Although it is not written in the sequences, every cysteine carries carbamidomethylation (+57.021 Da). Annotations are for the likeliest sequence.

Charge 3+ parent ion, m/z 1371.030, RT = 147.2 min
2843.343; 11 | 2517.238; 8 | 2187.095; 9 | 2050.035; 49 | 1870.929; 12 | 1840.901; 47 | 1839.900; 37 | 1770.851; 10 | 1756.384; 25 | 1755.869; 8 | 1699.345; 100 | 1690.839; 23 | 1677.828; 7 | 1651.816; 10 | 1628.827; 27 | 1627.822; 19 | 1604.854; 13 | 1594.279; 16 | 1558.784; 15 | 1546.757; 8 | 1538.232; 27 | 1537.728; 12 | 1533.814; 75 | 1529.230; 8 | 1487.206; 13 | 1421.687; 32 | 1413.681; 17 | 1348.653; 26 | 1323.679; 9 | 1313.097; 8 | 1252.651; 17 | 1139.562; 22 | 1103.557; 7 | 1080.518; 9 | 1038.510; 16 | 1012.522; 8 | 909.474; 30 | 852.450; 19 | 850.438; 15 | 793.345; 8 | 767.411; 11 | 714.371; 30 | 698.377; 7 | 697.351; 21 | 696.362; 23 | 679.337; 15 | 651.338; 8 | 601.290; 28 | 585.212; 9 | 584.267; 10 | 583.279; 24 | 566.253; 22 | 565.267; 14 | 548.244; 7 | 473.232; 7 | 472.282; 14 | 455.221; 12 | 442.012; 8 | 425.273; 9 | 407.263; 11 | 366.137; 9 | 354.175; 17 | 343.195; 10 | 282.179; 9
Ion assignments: 1699.345 (y30^2+) | 2050.035 (y18) | 1840.901 (y16 M+1) | 1839.900 (y16) | 1421.687 (y25^2+) | 714.371 (b7) | 601.290 (b6) | 1628.827 (y14 M+1) | 1538.232 (y27^2+ M+1) | 1756.384 (y31^2+ M+1) | 583.279 (b6-H2O) | 1690.839 (y30-NH3^2+) | 696.362 (b7-H2O) | 697.351 (b7-NH3) | 1627.822 (y14) | 354.175 (b4-H2O) | 1413.681 (y12) | 1252.651 (b12-NH3) | 1594.279 (y28^2+) | 850.438 (y7) | 1487.206 (y26^2+) | 455.221 (b5-H2O) | 1537.728 (y27^2+) | 584.267 (b6-NH3) | 343.195 (internal ITQ) | 2187.095 (y19) | 1080.518 (y9) | 425.273 (internal PILT) | 1529.230 (y27-NH3^2+) | 1755.869 (y31^2+) | 473.232 (b5)
Rank 1: NGSITQIPILTMPNDDITHPIPDLTGYITEGQVYIDR (confidence 60%); or NGSITQIPILTMPNDDITHPIPDLTGYITEGQIYVDR (confidence 30%)
Measured neutral mass: 4110.068 Da

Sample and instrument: The sample material stems from Sparus aurata. Digestion was done with trypsin. For these measurements the instrument was Q Exactive.